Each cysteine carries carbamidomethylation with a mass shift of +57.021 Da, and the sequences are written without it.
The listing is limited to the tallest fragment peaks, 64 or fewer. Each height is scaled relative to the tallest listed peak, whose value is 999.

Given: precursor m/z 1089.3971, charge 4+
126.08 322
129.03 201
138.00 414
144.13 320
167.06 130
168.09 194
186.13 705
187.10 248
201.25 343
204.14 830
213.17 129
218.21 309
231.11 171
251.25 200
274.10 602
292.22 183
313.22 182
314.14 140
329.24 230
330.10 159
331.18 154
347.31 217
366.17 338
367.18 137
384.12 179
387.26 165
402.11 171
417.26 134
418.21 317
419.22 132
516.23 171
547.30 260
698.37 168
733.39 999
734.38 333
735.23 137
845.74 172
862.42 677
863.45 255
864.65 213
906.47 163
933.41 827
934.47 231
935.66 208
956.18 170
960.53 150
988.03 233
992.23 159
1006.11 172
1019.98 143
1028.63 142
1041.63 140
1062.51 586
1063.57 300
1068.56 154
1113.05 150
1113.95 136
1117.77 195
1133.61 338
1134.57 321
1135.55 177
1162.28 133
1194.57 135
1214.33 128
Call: no reliable match
Measured neutral mass: 4353.559 Da

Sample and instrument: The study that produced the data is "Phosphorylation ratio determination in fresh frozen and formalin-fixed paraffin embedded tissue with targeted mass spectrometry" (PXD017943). Sample from Homo sapiens. Sample details: material: fresh frozen brain tissue; clinical group: normal brain. The experiment used Orbitrap Fusion Lumos as its mass spectrometer. MS2 resolution: low (0.5 m/z tolerance).